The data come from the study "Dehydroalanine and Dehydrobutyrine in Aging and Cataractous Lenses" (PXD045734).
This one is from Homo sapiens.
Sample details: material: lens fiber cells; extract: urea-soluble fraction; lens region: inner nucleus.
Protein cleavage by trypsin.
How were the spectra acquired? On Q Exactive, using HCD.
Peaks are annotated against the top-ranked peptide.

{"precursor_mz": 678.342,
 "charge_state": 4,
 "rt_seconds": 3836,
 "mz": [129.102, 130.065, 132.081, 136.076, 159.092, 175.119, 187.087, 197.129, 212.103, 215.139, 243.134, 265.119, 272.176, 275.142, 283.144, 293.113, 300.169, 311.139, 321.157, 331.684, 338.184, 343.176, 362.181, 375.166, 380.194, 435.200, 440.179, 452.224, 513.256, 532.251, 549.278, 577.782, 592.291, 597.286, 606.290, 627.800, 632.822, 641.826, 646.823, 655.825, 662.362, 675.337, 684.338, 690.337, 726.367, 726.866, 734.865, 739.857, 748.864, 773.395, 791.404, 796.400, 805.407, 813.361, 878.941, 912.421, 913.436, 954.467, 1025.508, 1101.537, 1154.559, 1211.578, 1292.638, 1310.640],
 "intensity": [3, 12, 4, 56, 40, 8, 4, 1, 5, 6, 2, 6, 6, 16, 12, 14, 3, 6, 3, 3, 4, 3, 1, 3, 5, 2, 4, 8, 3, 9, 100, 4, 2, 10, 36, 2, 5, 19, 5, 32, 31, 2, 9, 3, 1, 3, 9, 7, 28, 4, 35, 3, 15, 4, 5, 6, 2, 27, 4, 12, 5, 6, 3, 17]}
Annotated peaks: 175.119 y1; 338.184 y2; 452.224 y3; 549.278 y4; 275.142 y4++; 662.362 y5; 331.684 y5++; 791.404 y6; 954.467 y7; 1101.537 y8; 243.134 b2; 380.194 b3; 813.361 b6; 912.421 b7; 1025.508 b8; 513.256 b8++; 1154.559 b9; 577.782 b9++; 1211.578 b10; 606.290 b10++; 1310.640 b11; 655.825 b11++; 748.864 b12++; 805.407 b13++; 878.941 b14++; 321.157 y2-NH3; 435.200 y3-NH3; 532.251 y4-NH3; 773.395 y6-H2O; 362.181 b3-H2O; 597.286 b10-H2O++; 1292.638 b11-H2O; 646.823 b11-H2O++; 739.857 b12-H2O++; 796.400 b13-H2O++; 215.139 a2; 212.103 PN internal; 265.119 YE-CO internal; 272.176 WI-CO internal; 283.144 FY-CO internal; 293.113 YE internal; 300.169 WI internal; 311.139 FY internal; 343.176 GVW internal; 375.166 PNY internal; 440.179 FYE internal; 136.076 imm(Y); 159.092 imm(W)
Top candidate: EIHSC(cam)K(cm)VLEGVWIFYELPNYR (0.75)
Measured neutral mass: 2709.339 Da